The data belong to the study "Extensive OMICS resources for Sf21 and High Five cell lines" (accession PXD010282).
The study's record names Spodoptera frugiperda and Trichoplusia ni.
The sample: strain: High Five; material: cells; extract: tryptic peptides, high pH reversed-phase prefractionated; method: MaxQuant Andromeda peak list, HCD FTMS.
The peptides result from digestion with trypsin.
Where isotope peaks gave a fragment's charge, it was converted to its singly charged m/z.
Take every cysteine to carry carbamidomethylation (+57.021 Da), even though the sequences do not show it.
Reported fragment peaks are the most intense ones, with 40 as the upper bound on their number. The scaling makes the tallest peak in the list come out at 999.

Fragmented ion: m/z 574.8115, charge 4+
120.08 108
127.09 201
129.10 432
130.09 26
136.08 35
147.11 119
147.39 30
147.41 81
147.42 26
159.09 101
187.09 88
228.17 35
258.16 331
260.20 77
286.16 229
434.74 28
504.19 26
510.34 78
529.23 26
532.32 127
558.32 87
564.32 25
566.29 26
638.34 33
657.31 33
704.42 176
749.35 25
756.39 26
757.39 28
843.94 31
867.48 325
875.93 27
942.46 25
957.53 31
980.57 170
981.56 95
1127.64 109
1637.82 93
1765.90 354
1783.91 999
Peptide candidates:
1. VWVKPSSEQQFLYGHHIIK (prob. 0.99)
Modified residues: none | Chemical formula: C109H162N28O27 | Share of listed intensity explained: 76% | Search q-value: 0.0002 | Source protein: 60S ribosome subunit biogenesis protein NIP7 homolog (LOC113505173, A0A7E5WTR6) | Position in protein: 97-115 | Organism: Trichoplusia ni | Stretches of unproven order: V1-W2, V3-K4, S6-Q10, G14-H15, H16-I17
Interpreted peaks: 120.08 is imm. F | 129.10 is y1-H2O | 130.09 is y1-NH3 | 136.08 is imm. Y | 147.11 is y1 | 159.09 is imm. W | 228.17 is internal-VK | 258.16 is a2 | 260.20 is y2 | 286.16 is b2 | 510.34 is y4 | 564.32 is y9²⁺ | 704.42 is y6 | 843.94 is y14²⁺ | 867.48 is y7 | 980.57 is y8 | 1127.64 is y9 | 1765.90 is y15-H2O | 1783.91 is y15